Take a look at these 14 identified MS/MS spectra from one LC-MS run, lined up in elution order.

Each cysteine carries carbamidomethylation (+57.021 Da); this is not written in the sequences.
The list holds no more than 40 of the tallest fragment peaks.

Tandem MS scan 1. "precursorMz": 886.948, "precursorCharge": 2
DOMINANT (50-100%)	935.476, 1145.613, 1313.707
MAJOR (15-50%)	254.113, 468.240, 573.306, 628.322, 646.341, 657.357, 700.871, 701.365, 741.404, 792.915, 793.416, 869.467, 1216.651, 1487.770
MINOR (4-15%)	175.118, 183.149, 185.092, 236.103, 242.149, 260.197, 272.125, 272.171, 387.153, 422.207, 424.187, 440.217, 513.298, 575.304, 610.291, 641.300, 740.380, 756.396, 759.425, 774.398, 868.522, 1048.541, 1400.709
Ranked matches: {"TSPSSPAPLPHQEATPR": "confident"}
Order not fixed by the main ion series: T1-S2, P8-L9, E13-A14
Marked peaks: 175.118: y1; 185.092: internal SP; 254.113: internal SPS-H2O; 272.125: internal SPS; 272.171: y2; 440.217: internal PSSPA; 468.240: y8++; 573.306: y5; 610.291: b7-H2O; 657.357: y12++; 700.871: y13++; 701.365: y6; 792.915: y15++; 793.416: y15++ M+1; 935.476: b10; 1145.613: y10; 1216.651: y11; 1313.707: y12; 1400.709: b14; 1487.770: y14

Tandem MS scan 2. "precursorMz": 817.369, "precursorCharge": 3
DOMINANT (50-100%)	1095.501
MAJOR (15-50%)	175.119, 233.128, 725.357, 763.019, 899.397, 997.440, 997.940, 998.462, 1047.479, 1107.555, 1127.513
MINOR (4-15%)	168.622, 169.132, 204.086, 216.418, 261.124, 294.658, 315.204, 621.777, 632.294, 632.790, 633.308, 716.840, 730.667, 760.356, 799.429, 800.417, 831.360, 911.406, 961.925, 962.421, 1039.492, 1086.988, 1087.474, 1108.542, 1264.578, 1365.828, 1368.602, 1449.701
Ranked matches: {"YPPVATCHRPGSTSFCPGESSR": "probable"}
Order not fixed by the main ion series: P3-V4, H8-R9, P10-C16, P17-S21
Marked peaks: 175.119: y1; 233.128: a2; 261.124: b2; 632.294: y6; 730.667: y20+++; 763.019: y21+++; 831.360: y15++; 911.406: y16++; 961.925: y17++; 962.421: y17++ M+1; 997.440: y18++; 997.940: y18++ M+1; 1086.988: y20-NH3++; 1095.501: y20++; 1368.602: y13

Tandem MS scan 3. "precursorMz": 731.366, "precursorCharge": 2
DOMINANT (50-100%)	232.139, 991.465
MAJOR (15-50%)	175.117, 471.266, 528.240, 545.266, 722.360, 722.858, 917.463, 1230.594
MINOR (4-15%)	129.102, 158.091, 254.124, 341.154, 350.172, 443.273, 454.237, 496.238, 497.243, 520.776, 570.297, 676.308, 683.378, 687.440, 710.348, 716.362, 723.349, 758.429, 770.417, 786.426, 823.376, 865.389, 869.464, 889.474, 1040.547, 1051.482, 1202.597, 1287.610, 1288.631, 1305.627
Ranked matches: {"LSNRPAFMPSEGR": "confident"}
Order not fixed by the main ion series: L1-R4, P5-A6, P9-E11
Marked peaks: 158.091: y1-NH3; 175.117: y1; 232.139: y2; 443.273: a4; 454.237: b4-NH3; 471.266: b4; 496.238: y9++; 528.240: y5-NH3; 545.266: y5; 676.308: y6; 722.360: p-H2O++; 722.858: p-NH3++; 758.429: a7; 786.426: b7; 823.376: y7; 889.474: a8; 917.463: b8; 991.465: y9; 1202.597: a11; 1230.594: b11; 1287.610: b12

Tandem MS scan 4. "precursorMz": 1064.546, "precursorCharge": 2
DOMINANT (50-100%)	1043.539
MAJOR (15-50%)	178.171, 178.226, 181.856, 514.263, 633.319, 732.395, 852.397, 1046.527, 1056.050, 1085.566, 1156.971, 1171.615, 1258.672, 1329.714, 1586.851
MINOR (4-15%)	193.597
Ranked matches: {"SPSNGVGSLASKPVDVASDNVK": "probable"}
Order not fixed by the main ion series: S1-V6, G7-L9, S11-K12, P13-D15, A17-K22
Marked peaks: 633.319: y6; 732.395: y7; 1043.539: y10; 1056.050: p-NH3++; 1085.566: b12; 1258.672: y12; 1329.714: y13; 1586.851: y16

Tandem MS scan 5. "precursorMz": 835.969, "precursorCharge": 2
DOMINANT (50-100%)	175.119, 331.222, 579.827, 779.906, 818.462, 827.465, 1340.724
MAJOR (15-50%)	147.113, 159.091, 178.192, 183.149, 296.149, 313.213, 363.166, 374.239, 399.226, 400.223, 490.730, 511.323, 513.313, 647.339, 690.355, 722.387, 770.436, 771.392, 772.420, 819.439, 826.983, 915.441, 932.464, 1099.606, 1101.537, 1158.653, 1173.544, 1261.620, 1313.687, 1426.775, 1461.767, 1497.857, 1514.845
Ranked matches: {"KVLGDLIFNQPDRR": "probable"}
Order not fixed by the main ion series: K1-V2, L3-D5, F8-D12
Marked peaks: 175.119: y1; 313.213: y2-H2O; 331.222: y2; 399.226: internal LGDL; 513.313: b5; 579.827: y9++; 722.387: y12++; 827.465: p-NH3++; 915.441: y7-NH3; 932.464: y7; 1158.653: y9; 1340.724: b12

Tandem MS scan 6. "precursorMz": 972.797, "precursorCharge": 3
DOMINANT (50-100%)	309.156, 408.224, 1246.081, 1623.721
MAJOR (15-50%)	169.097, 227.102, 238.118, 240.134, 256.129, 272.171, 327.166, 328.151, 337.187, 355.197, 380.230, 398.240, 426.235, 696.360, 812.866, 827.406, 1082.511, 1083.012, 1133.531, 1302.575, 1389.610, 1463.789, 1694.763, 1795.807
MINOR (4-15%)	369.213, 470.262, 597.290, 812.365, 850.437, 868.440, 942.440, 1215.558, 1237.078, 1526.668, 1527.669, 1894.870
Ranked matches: {"APASVPETPTAVTAPHSSSWDTYYQPR": "confident"}
Order not fixed by the main ion series: A1-P2, P6-T8, T10-A11, S18-W20, T22-Q25, P26-R27
Marked peaks: 169.097: b2; 227.102: internal PE; 238.118: internal PAS-H2O; 240.134: b3; 256.129: internal PAS; 272.171: y2; 309.156: b4-H2O; 327.166: b4; 328.151: internal PET; 355.197: internal PASV; 369.213: internal PTAV; 398.240: a5; 408.224: b5-H2O; 426.235: b5; 470.262: internal PTAVT; 597.290: internal PETPTA; 812.365: y13++; 812.866: y13++ M+1; 827.406: y6; 850.437: b9; 942.440: y7; 1082.511: y19++; 1083.012: y19++ M+1; 1237.078: y22-H2O++; 1246.081: y22++; 1302.575: y10; 1389.610: y11; 1526.668: y12; 1527.669: y12 M+1; 1623.721: y13; 1694.763: y14; 1795.807: y15; 1894.870: y16

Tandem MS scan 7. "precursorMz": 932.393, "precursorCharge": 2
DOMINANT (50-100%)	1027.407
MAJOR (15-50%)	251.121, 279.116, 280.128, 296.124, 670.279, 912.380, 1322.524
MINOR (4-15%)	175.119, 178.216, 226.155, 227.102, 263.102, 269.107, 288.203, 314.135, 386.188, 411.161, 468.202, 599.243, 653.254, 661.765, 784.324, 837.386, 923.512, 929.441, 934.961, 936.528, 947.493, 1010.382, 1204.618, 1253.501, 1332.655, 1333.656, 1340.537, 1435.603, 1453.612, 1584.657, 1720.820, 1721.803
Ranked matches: {"HMAQMANQDPESIMFN": "confident"}
Order not fixed by the main ion series: H1-M2, A3-Q4, P10-E11, F15-N16
Marked peaks: 227.102: internal PE; 251.121: internal MF-CO; 263.102: y2-NH3; 269.107: b2; 279.116: internal MF; 280.128: y2; 296.124: internal PES-H2O; 314.135: internal PES; 468.202: b4; 599.243: b5; 653.254: b6-NH3; 661.765: b12-H2O++; 670.279: b6; 784.324: b7; 837.386: y7; 912.380: b8; 1010.382: b9-NH3; 1027.407: b9; 1253.501: b11; 1322.524: b12-H2O; 1340.537: b12; 1435.603: b13-H2O; 1453.612: b13; 1584.657: b14
Likely also present: CPKPVIAAVHGGCIGGGVDLVTACDIR (3+), giving 175.119: y1; 288.203: y2; 386.188: b3; 936.528: b9; 947.493: y8; 1332.655: y13

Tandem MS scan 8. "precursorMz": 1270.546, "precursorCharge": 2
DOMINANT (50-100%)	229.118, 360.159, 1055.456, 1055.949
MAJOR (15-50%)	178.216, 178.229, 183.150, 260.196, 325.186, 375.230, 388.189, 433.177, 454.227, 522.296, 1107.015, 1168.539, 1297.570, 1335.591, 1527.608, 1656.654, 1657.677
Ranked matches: {"VEMAPLNEEDDEDEDSTVFDIK": "probable"}
Order not fixed by the main ion series: V1-E2, P5-E8, D13-V18, I21-K22
Marked peaks: 229.118: b2; 260.196: y2; 325.186: internal PLN; 360.159: b3; 375.230: y3; 454.227: internal PLNE; 522.296: y4; 1055.456: y18++; 1055.949: y18++ M+1; 1168.539: y10; 1297.570: y11; 1527.608: y13; 1656.654: y14

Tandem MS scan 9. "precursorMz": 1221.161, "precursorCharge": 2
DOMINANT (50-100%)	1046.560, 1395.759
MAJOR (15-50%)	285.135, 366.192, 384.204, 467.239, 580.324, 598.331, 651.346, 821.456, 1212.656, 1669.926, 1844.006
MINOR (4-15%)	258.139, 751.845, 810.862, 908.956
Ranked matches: {"HFVTISSPLATQIPQAVGAAYAAK": "probable"}
Order not fixed by the main ion series: H1-F2, T4-I5, P8-Q12, P14-Q15, A16-V17, G18-K24
Marked peaks: 285.135: b2; 366.192: b3-H2O; 384.204: b3; 467.239: b4-H2O; 580.324: y12++; 598.331: b5; 651.346: y7; 821.456: y9; 1046.560: y11; 1212.656: p-NH3++; 1395.759: b13; 1669.926: y17; 1844.006: y19

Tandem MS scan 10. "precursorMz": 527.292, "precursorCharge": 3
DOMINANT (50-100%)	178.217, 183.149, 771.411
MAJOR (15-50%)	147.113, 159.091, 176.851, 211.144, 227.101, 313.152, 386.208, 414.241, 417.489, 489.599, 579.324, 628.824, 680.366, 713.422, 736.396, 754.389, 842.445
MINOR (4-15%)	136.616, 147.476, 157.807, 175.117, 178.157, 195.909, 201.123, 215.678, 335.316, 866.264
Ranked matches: {"LPILDWAPHYNLK": "probable"}
Order not fixed by the main ion series: L4-W6, P8-L12
Marked peaks: 147.113: y1; 159.091: immonium W; 183.149: a2; 211.144: b2; 386.208: y6++; 489.599: y12+++; 628.824: y10++; 754.389: y6-NH3; 771.411: y6; 842.445: y7

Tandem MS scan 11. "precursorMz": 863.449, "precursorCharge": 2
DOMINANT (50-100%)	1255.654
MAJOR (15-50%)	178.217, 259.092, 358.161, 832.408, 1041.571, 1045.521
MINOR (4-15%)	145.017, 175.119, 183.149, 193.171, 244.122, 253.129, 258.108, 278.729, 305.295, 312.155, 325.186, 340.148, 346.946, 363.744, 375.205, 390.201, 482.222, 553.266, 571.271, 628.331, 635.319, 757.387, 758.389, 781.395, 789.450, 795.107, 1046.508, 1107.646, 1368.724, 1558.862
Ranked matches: {"EEVLPINVGMLNGGQR": "probable"}
Order not fixed by the main ion series: P5-I6, N7-V8, G9-Q15
Marked peaks: 175.119: y1; 259.092: b2; 325.186: internal PIN; 340.148: b3-H2O; 358.161: b3; 628.331: y12++; 832.408: y8; 1045.521: y10; 1255.654: y12

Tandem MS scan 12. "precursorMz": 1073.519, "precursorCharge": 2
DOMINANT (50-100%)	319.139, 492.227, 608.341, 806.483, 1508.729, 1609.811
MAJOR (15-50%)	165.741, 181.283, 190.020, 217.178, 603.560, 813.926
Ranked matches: {"FGNAFTEEDSELVVNYIAK": "probable"}
Order not fixed by the main ion series: F1-N3, A4-F5, E7-L12, N15-K19
Marked peaks: 319.139: b3; 608.341: y5; 806.483: y7; 1508.729: y13; 1609.811: y14

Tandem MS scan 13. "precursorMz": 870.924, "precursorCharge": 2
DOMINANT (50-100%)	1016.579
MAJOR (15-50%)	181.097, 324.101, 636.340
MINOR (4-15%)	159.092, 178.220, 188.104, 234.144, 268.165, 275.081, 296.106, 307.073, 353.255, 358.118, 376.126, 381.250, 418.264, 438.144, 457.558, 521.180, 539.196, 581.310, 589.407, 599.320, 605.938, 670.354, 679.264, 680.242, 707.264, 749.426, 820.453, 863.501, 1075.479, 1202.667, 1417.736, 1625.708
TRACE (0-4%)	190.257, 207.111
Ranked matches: {"YCNTWPVAISMLASK": "confident"}
Order not fixed by the main ion series: Y1-C2, P6-V7, S10-M11, L12-A13, S14-K15
Marked peaks: 159.092: immonium W; 234.144: y2; 268.165: internal PVA; 275.081: internal CN; 296.106: a2; 324.101: b2; 358.118: internal CNT-H2O; 376.126: internal CNT; 381.250: internal PVAI; 418.264: y4; 438.144: b3; 521.180: b4-H2O; 539.196: b4; 599.320: internal PVAISM; 636.340: y6; 707.264: b5-H2O; 749.426: y7; 820.453: y8; 1016.579: y10; 1202.667: y11; 1417.736: y13

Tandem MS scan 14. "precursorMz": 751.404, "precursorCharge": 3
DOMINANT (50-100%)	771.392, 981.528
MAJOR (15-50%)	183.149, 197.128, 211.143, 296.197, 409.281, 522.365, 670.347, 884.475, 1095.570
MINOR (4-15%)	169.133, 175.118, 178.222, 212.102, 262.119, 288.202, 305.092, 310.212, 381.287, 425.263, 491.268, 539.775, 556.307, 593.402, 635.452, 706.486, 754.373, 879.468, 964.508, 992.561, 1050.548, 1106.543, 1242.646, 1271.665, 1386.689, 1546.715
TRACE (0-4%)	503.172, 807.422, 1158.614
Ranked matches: {"IPVVLLACGSFNPITNMHLR": "confident"}
Order not fixed by the main ion series: I1-P2, G9-S10
Marked peaks: 169.133: internal PV-CO; 175.118: y1; 183.149: a2; 197.128: internal PV; 211.143: b2; 212.102: internal NP; 262.119: internal FN; 288.202: y2; 296.197: internal PVV; 305.092: internal CGS; 310.212: b3; 381.287: a4; 409.281: b4; 425.263: y3; 491.268: y8++; 522.365: b5; 539.775: y9-NH3++; 556.307: y4; 593.402: internal PVVLLA; 635.452: b6; 670.347: y5; 706.486: b7; 754.373: y6-NH3; 771.392: y6; 884.475: y7; 964.508: y8-NH3; 981.528: y8; 992.561: b10-H2O; 1095.570: y9; 1242.646: y10; 1271.665: b12; 1386.689: y12; 1546.715: y13

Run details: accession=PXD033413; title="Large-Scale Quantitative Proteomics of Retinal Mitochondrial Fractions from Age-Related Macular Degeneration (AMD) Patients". Sample organism: Homo sapiens. The proteins underwent trypsin digestion. Instrument | Orbitrap Fusion Lumos.